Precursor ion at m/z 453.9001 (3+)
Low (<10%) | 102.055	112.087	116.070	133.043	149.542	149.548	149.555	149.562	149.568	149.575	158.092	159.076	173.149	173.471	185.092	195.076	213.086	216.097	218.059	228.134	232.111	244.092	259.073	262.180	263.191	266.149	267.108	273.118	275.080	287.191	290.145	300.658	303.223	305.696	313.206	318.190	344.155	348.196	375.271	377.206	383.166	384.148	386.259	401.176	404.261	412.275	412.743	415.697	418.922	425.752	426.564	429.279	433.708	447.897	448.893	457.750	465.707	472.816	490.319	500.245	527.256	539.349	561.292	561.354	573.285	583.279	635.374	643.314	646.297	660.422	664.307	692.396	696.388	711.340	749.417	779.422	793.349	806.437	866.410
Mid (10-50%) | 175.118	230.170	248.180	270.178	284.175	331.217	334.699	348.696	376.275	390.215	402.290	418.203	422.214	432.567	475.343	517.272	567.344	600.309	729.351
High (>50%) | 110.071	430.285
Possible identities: {"(tmt)-TVHEM(ox)VQDR": "99%"}
Monoisotopic mass: 1358.6815 Da
Mass error: -2.3 ppm
Intensity explained: 68%
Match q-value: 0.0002
Protein: DNA-directed RNA polymerases I, II, and III subunit RPABC1 (CTHT_0030140, G0S3P6)
Protein positions: 23-31
Residues whose order the peaks leave open: none
Matched peaks: y1 +R = 175.12, y2 +D = 290.15, y3 +Q = 418.20, y4 +V = 517.27, y5 +M(ox) = 664.31, y6 +E = 793.35, y7++ +H = 465.71, b1 +(tmt)-T = 331.22, b2 +V = 430.29, b3 +H = 567.34, b3++ = 284.18, b4 +E = 696.39, b4++ = 348.70, b5++ +M(ox) = 422.21, y1-NH3 = 158.09, y2-NH3 = 273.12, y3-NH3 = 401.18, y4-NH3 = 500.25, y5-CH4SO = 600.31, y5-H2O = 646.30, y6-CH4SO = 729.35, y7-CH4SO = 866.41, y7-CH4SO++ = 433.71, b2-H2O = 412.28, b5-CH4SO = 779.42, a1 = 303.22, a2 = 402.29, a3 = 539.35, p-CH4SO+++ = 432.57, p-H2O+++ = 447.90, int. QD-CO = 216.10, int. VQ = 228.13, int. QD = 244.09, int. HE = 267.11, imm. E = 102.06, imm. H = 110.07, imm. R-NH3 = 112.09, whole tag = 230.17

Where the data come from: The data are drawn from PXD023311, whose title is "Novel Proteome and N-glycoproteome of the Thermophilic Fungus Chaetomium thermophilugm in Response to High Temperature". The analysed material came from Thermochaetoides thermophila. Experimental condition: strain: CGMCC 3.17990; material: mycelium; medium: CCM medium; time: 3 days growth; temperature: 30, 50 and 55 °C mixed in one TMT set; fraction: 9. Proteolysis was carried out with trypsin. The peptide ions were fragmented by HCD; the mass spectrometer was Q Exactive Plus.